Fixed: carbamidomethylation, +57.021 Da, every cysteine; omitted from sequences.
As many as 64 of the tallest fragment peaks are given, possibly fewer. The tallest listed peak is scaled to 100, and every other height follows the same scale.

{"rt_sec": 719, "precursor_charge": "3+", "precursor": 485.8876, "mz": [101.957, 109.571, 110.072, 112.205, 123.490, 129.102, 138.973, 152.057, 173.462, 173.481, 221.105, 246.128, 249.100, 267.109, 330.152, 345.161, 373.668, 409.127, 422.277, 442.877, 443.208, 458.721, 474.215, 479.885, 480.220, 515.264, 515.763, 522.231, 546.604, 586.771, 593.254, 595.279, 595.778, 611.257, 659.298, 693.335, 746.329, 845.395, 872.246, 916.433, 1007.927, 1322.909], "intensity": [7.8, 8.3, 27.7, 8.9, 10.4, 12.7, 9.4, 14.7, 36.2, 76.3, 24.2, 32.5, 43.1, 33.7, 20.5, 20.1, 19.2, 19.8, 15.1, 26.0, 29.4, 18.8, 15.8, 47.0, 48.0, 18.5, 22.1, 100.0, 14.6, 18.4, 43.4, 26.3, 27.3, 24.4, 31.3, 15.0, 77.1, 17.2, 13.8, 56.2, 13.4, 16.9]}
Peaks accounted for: {"y5": 522.231, "y7": 746.329, "y9": 916.433, "precursor-17^3": 480.220, "precursor-18^3": 479.885, "b5-18": 593.254, "b2-18": 249.100, "b2": 267.109, "y6": 659.298, "y12^3 iso1": 443.208, "immonium H": 110.072, "y11^2 iso1": 595.778, "y11^2": 595.279, "y12^3": 442.877, "b5": 611.257, "y10^2 iso1": 515.763, "y6^2": 330.152, "internal-CIA": 345.161, "b3-18": 409.127, "y7^2": 373.668, "y9^2": 458.721, "y10^2": 515.264, "y11-17^2": 586.771, "y8": 845.395, "y1-18": 129.102}
Likeliest peptide: EHCIAVSHGCTGK, confident
Error: +1.0 ppm
Explained intensity: 71%
Cleavages seen: 8 of 12
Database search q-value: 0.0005
Protein match: Argininosuccinate synthase (arg12, B6K771)
Residues the ladder does not order: G9-K13

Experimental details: Source species: Schizosaccharomyces japonicus. Sample conditions: material: vegetative cells; genotype: parental strain (untagged); treatment: no bait (parental control); extract: streptavidin enrichment of biotinylated proteins. Digestion of the proteins employed trypsin. Spectra were acquired by HCD fragmentation; the instrument was Orbitrap Fusion.